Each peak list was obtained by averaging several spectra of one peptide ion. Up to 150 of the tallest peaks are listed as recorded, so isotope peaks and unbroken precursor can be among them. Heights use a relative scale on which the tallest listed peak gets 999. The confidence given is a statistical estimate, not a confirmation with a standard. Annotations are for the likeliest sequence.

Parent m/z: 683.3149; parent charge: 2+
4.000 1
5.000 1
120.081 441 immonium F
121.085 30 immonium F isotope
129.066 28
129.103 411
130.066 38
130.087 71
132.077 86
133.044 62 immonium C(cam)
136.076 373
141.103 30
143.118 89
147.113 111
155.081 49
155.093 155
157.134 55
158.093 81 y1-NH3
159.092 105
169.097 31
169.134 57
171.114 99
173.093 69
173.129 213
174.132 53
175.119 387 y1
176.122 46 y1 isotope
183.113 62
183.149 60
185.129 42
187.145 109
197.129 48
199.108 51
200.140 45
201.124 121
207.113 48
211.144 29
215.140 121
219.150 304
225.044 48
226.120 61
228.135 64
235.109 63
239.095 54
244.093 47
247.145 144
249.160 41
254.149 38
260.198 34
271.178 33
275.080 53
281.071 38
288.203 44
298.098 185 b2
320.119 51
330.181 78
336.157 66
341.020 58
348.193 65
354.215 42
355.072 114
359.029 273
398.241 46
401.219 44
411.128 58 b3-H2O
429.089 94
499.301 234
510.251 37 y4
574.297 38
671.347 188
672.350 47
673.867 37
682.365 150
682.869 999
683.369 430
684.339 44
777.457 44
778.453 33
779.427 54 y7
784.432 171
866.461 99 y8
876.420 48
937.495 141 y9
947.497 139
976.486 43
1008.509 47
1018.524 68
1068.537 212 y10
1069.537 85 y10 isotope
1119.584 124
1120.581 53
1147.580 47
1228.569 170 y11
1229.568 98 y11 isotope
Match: HC(+57.02)MASAVVGFMR
Match confidence: almost certain, 99%
Alternative assignments: -
Modifications: carbamidomethylation on C2; Elemental formula: C57H92N18O15S3; Calculated monoisotopic mass: 1364.6152 Da; Explained intensity: 22%; Protein match: Periplasmic nitrate reductase (napA, P33937); Position in protein: 178-189; Protein's organism: Escherichia coli

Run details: The sample was sourced from Escherichia coli. Fragmentation | HCD.